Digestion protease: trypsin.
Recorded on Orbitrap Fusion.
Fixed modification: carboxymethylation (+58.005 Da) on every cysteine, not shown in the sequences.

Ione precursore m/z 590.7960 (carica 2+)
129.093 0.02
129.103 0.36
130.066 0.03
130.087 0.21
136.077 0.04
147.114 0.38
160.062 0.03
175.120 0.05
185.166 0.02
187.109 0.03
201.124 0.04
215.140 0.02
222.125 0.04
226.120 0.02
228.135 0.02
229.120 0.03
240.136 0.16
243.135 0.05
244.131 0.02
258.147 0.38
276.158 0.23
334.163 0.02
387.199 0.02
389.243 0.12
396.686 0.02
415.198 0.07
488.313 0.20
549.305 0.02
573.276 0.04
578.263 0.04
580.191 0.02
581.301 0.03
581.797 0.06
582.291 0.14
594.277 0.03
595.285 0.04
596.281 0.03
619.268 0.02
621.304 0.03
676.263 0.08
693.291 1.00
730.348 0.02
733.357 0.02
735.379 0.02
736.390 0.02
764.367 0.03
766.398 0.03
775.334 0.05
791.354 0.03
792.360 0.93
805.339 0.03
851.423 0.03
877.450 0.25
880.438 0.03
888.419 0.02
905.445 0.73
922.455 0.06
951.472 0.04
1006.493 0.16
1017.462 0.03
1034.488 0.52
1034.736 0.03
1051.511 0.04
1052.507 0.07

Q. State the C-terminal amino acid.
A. It is lysine (K).

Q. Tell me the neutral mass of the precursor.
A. First m/z − 1.00728, then × 2: 1179.577 Da.

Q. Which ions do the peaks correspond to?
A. 129.103 (y(1)-H2O), 130.087 (y(1)-NH3), 136.077 (imm(Y)), 147.114 (y(1)), 215.140 (LE-CO internal), 243.135 (LE internal), 258.147 (y(2)-H2O), 276.158 (y(2)), 387.199 (a(3)), 389.243 (y(3)), 396.686 (b(6)²⁺), 415.198 (b(3)), 488.313 (y(4)), 578.263 (b(4)), 581.797 (precursor-H2O²⁺), 582.291 (precursor-NH3²⁺), 676.263 (b(5)-NH3), 693.291 (b(5)), 764.367 (a(6)), 775.334 (b(6)-NH3), 792.360 (b(6)), 877.450 (a(7)), 888.419 (b(7)-NH3), 905.445 (b(7)), 1006.493 (a(8)), 1017.462 (b(8)-NH3), 1034.488 (b(8))

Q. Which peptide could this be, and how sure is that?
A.
#1 REEYDVLEK (prob. 99%)

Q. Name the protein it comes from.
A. T-cell surface glycoprotein CD3 zeta chain (Cd247, P24161), residues 80 to 88.

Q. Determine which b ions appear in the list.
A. b3, b4, b5, b6, b7 and b8.

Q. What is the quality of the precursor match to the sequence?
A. Calculated m/z: 590.7959; error: +0.2 ppm.

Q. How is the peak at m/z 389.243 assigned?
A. The ion observed at m/z 389.243 is y(3). It represents the last 3 residues (LEK), charge 1+.